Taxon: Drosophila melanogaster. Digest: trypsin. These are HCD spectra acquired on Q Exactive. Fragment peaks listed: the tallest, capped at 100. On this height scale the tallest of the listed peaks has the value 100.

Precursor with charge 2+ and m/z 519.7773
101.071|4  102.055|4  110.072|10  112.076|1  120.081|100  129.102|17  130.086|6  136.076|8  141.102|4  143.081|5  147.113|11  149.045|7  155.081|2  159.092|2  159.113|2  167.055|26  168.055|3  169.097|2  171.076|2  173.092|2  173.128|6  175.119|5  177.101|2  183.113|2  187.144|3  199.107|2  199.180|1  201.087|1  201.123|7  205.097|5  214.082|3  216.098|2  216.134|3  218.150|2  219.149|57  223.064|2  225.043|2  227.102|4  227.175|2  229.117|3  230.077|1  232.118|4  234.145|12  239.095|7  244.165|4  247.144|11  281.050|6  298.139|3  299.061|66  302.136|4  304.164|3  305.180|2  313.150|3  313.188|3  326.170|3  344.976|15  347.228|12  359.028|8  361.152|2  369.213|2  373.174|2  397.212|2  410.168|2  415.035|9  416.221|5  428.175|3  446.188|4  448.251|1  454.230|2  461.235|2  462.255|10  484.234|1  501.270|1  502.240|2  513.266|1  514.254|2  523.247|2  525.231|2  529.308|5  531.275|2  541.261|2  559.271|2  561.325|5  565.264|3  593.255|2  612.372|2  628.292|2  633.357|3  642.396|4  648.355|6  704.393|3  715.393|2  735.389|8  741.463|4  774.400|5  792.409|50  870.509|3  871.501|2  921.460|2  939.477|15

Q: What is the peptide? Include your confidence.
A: VFGSSVDLSK (confidence 99%)

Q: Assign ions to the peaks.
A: 120.081 imm. F | 219.149 a2 | 792.409 y8 | 129.102 y1-H2O | 939.477 y9 | 347.228 y3 | 234.145 y2 | 247.144 b2 | 147.113 y1 | 462.255 y4 | 735.389 y7 | 201.123 int LS | 173.128 int LS-CO | 648.355 y6 | 130.086 y1-NH3 | 774.400 y8-H2O | 205.097 int FG | 561.325 y5 | 302.136 int SVD | 229.117 int DL | 304.164 b3 | 216.134 y2-H2O | 177.101 int FG-CO | 921.460 y9-H2O | 461.235 y9-H2O^2 | 183.113 int LS-H2O

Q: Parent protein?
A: RH59310p (spidey, Q9W3N1), residues 41 to 50.

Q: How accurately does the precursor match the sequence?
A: The calculated m/z comes out at 519.7769, for an error of +0.7 ppm.

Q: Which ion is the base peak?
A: What appears at m/z 120.081 is imm. F, namely the immonium ion of phenylalanine.

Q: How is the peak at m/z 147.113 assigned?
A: m/z 147.113 is identified as y1, representing the last residue (K), charge 1+.